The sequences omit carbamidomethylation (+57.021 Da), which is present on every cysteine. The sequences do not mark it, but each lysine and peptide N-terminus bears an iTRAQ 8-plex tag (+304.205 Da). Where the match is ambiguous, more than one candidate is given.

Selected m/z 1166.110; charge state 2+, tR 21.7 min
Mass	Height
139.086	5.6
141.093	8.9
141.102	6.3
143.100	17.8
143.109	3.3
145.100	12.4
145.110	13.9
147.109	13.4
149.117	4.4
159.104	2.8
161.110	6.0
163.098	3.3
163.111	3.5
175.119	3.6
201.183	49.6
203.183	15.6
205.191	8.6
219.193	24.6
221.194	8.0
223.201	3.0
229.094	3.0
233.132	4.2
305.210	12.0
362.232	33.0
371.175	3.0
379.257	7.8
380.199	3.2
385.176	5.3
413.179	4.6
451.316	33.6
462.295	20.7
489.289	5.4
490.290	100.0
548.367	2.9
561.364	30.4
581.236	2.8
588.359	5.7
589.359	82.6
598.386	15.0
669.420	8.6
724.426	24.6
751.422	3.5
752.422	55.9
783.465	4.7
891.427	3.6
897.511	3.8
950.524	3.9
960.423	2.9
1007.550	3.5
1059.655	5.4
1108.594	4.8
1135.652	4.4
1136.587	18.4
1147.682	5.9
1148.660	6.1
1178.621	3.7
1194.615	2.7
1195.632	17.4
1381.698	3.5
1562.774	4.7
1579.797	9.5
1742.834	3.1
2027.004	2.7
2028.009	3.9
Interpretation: GQVYPTGEPSNNNAFK
Est. probability: 99%
Modifications: only the fixed ones
Chemical formula: C89[13C]14H159N27[15N]2O32
Share of listed intensity explained: 62%
Cleavages seen: 12 of 15
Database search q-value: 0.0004
Protein's organism: Microcystis aeruginosa
Order taken from the database: P5-T6, P9-N11
Fragment ions:
* 229.094 = int. NN
* 305.210 = cleaved tag
* 362.232 = b1
* 413.179 = int. PSNN
* 451.316 = y1
* 462.295 = a2
* 490.290 = b2
* 561.364 = a3
* 589.359 = b3
* 598.386 = y2
* 669.420 = y3
* 724.426 = a4
* 752.422 = b4
* 783.465 = y4
* 897.511 = y5
* 950.524 = b6
* 1007.550 = b7
* 1108.594 = a8
* 1136.587 = b8
* 1195.632 = y8
* 1381.698 = y10
* 1562.774 = y12-NH3
* 1579.797 = y12

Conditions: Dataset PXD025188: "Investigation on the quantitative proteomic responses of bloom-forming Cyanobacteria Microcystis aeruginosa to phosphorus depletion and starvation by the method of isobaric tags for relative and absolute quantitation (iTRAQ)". Sample species: Microcystis aeruginosa. The peptides result from digestion with trypsin. MS/MS on Q Exactive HF, fragmentation by HCD.